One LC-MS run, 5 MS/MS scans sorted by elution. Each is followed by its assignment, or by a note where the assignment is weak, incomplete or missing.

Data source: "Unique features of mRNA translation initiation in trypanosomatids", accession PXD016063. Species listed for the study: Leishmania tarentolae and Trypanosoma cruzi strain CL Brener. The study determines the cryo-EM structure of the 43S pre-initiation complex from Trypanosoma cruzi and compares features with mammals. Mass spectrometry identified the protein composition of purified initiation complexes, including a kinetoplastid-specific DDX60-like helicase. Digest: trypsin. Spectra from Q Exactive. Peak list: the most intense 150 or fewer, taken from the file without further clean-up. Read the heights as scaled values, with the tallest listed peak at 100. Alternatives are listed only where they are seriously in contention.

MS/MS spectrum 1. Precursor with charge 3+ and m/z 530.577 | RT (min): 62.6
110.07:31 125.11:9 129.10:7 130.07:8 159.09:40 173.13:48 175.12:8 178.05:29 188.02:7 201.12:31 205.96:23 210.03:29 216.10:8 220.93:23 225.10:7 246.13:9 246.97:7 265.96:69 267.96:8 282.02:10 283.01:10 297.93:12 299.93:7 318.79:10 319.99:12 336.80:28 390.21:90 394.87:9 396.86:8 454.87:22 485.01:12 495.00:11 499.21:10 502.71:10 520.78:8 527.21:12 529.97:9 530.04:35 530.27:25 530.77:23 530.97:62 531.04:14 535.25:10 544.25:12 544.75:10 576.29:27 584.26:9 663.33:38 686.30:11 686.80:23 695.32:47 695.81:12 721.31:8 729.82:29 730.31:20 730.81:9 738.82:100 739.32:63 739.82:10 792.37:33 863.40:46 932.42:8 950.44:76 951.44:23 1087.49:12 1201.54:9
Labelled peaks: [(175.12, "y1"), (390.21, "y4"), (576.29, "y5"), (663.33, "y6"), (792.37, "y7"), (863.40, "y8"), (950.44, "y9"), (1087.49, "y10"), (544.25, "y10++"), (1201.54, "y11"), (695.32, "y13++"), (738.82, "y14++"), (201.12, "b2"), (932.42, "y9-H2O"), (535.25, "y10-H2O++"), (686.30, "y13-H2O++"), (686.80, "y13-NH3++"), (729.82, "y14-H2O++"), (499.21, "b10-NH3++"), (173.13, "a2"), (216.10, "internal-GTG"), (225.10, "internal-HS"), (110.07, "immonium H"), (159.09, "immonium W"), (544.75, "y10++ M+1"), (730.31, "y14-H2O++ M+1"), (730.81, "y14-H2O++ M+2"), (739.32, "y14++ M+1"), (739.82, "y14++ M+2"), (951.44, "y9 M+1")]
Top candidate: LSGMNHSAESWGTGR - 0.99
Elemental formula: C65H100N22O23S
Calculated mass: 1588.7052 Da
Backbone bonds with an ion: 11 of 14
Observed mass: 1588.709 Da

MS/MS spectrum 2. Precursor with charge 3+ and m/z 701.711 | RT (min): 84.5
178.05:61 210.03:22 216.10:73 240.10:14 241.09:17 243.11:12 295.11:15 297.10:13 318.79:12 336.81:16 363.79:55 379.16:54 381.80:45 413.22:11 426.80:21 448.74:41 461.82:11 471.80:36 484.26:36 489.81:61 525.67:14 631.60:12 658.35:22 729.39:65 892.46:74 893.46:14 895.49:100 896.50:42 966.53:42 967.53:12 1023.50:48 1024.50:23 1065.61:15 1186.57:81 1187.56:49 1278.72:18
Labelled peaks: [(895.49, "y8"), (966.53, "y9"), (1065.61, "y10"), (1278.72, "y13"), (243.11, "b2"), (896.50, "y8 M+1"), (967.53, "y9 M+1")]
Top candidate: NQQAAAAAVAAAVAPPAEPEKK - 0.60
Observed mass: 2102.111 Da
Probably co-isolated: SQYMYASPDLAR, charge 2, m/z 701.32; its peaks: b2 216.10, b3 379.16, y7 729.39, y8 892.46, y9 1023.50, y10 1186.57

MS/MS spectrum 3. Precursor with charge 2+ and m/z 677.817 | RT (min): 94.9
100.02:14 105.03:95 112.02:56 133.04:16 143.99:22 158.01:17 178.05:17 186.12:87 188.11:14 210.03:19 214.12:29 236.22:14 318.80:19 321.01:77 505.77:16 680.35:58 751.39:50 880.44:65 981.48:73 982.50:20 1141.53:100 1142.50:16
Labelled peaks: [(680.35, "y6"), (751.39, "y7"), (880.44, "y8"), (981.48, "y9"), (1141.53, "y10"), (214.12, "b2"), (186.12, "a2"), (133.04, "immonium C(cam)")]
Top candidate: NVC(cam)TEAGMFAVR - 0.90
Elemental formula: C56H91N17O18S2
Calculated mass: 1353.6169 Da
Backbone bonds with an ion: 5 of 11
Observed mass: 1353.619 Da

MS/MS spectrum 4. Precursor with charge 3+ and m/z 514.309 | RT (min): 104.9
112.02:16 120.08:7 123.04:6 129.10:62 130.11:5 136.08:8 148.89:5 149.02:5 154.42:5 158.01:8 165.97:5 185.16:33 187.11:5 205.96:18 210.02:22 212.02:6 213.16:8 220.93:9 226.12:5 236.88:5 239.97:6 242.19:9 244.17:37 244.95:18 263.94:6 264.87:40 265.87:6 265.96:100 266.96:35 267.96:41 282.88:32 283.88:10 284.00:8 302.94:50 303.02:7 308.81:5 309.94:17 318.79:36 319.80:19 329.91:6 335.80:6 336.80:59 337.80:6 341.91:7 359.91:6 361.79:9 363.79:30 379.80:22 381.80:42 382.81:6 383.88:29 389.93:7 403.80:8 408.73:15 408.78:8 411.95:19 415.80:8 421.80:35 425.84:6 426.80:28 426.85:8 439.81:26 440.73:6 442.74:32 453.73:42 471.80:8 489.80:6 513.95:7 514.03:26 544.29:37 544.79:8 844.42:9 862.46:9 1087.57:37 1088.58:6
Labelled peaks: [(244.17, "y2"), (862.46, "y7"), (1087.57, "y9"), (544.29, "y9++"), (213.16, "b2"), (129.10, "y1-H2O"), (185.16, "a2"), (136.08, "immonium Y"), (130.11, "y1-H2O M+1"), (544.79, "y9++ M+1"), (1088.58, "y9 M+1")]
Top candidate: VLLKPQYVDQIPK - 0.90
Elemental formula: C73H121N17O19
Calculated mass: 1539.9025 Da
Backbone bonds with an ion: 4 of 12
Species: Trypanosoma cruzi
Observed mass: 1539.905 Da

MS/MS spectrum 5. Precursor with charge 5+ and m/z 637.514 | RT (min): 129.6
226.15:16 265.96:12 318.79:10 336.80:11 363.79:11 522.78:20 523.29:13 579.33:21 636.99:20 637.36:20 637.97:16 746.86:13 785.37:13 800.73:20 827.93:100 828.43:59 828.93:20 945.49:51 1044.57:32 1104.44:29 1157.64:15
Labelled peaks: [(945.49, "y8"), (1044.57, "y9"), (522.78, "y9++"), (1157.64, "y10"), (579.33, "y10++"), (827.93, "y15++"), (785.37, "b7"), (226.15, "internal-PK"), (523.29, "y9++ M+1"), (828.43, "y15++ M+1"), (828.93, "y15++ M+2")]
Top candidate: SLTVHC(cam)SPC(cam)FDPKPGDEVIVGQC(cam)RPLSK - 0.60
Observed mass: 3182.534 Da